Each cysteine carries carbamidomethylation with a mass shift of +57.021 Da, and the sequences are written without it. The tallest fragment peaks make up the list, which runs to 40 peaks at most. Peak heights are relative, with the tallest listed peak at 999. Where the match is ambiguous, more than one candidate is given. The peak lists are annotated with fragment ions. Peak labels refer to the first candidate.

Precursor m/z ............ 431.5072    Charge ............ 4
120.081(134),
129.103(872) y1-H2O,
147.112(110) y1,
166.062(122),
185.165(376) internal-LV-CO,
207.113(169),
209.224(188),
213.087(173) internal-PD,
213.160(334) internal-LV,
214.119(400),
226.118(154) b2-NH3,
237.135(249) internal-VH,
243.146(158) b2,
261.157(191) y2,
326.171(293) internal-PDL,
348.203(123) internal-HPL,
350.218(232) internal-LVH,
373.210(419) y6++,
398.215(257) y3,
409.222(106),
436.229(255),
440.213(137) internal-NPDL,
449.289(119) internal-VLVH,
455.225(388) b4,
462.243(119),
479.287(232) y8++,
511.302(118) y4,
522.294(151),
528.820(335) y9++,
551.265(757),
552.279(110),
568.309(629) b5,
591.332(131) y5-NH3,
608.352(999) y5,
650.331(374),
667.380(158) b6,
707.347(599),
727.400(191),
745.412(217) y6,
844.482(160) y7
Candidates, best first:
#1 KNPDLVVLVHPLHNK - confident
Mods: none
Formula: C79H131N23O20
Mass error: +3.3 ppm
Share of listed intensity explained: 67%
Bonds covered: 12 of 14
Protein: proline--tRNA ligase (TGGT1_219850, S7V2A6)
Residues: 255-269
Neutral mass: 1722.000 Da
Residues the ladder does not order: K1-N2, P3-D4

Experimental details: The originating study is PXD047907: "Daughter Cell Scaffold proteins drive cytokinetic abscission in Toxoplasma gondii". Sample source (organism): Toxoplasma gondii GT1. Tachyzoite lysates immunoprecipitated with anti-HA (Protein A beads); inputs urea/trypsin digested, IPs digested with iST kit (Trypsin/LysC); nanoLC C18 90 min gradient on Q Exactive HF, DDA top20 HCD. Experimental condition: material: tachyzoites. Protein cleavage by trypsin.